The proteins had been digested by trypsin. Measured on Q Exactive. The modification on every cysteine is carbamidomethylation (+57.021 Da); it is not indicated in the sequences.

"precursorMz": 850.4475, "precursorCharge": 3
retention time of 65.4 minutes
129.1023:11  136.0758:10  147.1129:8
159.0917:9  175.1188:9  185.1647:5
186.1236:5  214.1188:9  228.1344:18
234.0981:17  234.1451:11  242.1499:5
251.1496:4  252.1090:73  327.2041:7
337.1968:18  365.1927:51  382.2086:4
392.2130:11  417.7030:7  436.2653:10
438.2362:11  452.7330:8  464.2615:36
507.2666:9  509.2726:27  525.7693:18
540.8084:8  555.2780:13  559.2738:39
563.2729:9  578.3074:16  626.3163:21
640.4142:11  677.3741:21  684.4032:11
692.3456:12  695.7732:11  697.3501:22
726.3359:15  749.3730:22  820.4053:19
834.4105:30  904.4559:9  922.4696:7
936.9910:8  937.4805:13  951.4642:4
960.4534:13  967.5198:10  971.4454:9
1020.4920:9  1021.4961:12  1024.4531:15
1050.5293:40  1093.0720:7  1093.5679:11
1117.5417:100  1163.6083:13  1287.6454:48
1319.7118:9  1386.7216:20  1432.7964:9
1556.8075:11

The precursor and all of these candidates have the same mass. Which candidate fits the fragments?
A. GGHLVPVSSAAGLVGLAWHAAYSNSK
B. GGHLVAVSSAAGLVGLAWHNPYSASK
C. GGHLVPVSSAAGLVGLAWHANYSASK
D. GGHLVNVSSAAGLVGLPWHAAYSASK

Candidate D.

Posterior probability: 99%
Explained peaks:
129.1023: y1-H2O
136.0758: imm. Y
147.1129: y1
159.0917: imm. W
186.1236: int(VN-CO)
214.1188: int(VN)
234.0981: b3-H2O
234.1451: y2
242.1499: int(AGL)
251.1496: int(HL)
252.1090: b3
327.2041: int(LVN)
337.1968: a4
365.1927: b4
392.2130: y4
417.7030: y8++
436.2653: a5
452.7330: b10-H2O++
464.2615: b5
525.7693: b12++
555.2780: y5
559.2738: y10++
563.2729: int(PWHAA)
578.3074: b6
626.3163: y6
677.3741: b7
697.3501: y7
726.3359: int(PWHAAY)
834.4105: y8
904.4559: b10-H2O
922.4696: b10
936.9910: y19++
937.4805: y19++ M+1
1020.4920: y9
1021.4961: y9 M+1
1050.5293: b12
1093.0720: y22++
1093.5679: y22++ M+1
1117.5417: y10
1163.6083: b13
1287.6454: y12
1319.7118: b15
1386.7216: y13
1432.7964: b16
1556.8075: y15